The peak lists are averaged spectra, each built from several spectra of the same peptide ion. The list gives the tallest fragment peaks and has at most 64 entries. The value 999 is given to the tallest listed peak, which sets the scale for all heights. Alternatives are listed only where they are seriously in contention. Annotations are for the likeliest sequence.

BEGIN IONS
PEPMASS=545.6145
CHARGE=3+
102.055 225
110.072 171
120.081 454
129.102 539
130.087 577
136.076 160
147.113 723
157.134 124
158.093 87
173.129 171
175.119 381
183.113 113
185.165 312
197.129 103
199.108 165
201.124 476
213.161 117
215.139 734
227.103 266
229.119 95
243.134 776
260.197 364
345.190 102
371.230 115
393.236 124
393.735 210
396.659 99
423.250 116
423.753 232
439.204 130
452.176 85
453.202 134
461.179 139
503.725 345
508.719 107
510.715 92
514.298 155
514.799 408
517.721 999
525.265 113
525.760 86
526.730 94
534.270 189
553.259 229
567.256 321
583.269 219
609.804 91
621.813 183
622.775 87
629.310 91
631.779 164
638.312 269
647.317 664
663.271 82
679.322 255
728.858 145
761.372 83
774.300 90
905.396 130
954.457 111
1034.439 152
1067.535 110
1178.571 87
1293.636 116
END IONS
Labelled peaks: y_1 at 147.113, y_2 at 260.197, y_8 at 954.457, y_9 at 1067.535, y_9++ at 534.270, y_11 at 1293.636, y_11++ at 647.317, y_13++ at 761.372, b_2 at 243.134, b_8 at 905.396, b_9 at 1034.439, y_1-H2O at 129.102, y_1-NH3 at 130.087, y_3-H2O at 371.230, y_9-H2O++ at 525.265, y_9-NH3++ at 525.760, y_10-H2O at 1178.571, y_11-H2O++ at 638.312, a_2 at 215.139, Imm-E at 102.055
Matches:
* IEVPEIGEEVIEIK with a potassium ion in place of a proton (+37.956 Da) (unlocalised) (99%)

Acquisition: Sample organism: Escherichia coli. For these spectra the fragmentation method was HCD.